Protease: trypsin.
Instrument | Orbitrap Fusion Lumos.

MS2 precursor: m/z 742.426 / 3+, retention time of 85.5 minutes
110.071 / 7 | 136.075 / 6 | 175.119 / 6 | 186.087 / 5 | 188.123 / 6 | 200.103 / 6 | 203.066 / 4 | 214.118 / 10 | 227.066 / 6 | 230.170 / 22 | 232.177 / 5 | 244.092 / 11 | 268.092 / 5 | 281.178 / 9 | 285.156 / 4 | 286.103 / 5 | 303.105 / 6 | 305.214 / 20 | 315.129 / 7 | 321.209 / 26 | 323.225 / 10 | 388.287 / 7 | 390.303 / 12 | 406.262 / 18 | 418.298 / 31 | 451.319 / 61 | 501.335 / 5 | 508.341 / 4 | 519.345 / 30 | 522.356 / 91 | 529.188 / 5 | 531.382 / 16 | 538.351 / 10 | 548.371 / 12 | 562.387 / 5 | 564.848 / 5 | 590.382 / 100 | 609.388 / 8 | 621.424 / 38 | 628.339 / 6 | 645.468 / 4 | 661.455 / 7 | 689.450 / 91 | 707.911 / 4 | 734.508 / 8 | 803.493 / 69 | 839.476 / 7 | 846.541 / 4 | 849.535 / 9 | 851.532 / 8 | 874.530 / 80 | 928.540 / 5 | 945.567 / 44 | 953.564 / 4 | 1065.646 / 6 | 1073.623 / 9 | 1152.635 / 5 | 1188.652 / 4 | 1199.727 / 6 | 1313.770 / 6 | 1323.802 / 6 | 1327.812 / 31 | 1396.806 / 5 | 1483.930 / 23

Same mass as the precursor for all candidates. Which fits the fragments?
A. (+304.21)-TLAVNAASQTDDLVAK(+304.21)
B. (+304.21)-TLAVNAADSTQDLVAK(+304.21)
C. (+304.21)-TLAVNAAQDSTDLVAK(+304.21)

Answer: C

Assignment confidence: 99%
Fragment matches:
ion	m/z
internal NA	186.09
internal AQ	200.10
internal DS	203.07
internal VN	214.12
internal QD	244.09
internal AVN	285.16
whole tag	305.21
internal AQD	315.13
b1	406.26
y1	451.32
b2-18	501.34
b2	519.35
y2	522.36
a3	562.39
b3	590.38
y3	621.42
a4	661.46
b4	689.45
y4	734.51
b5	803.49
a6	846.54
y5	849.54
b6	874.53
b7-17	928.54
b7	945.57
b8	1073.62
y8	1152.64
b9	1188.65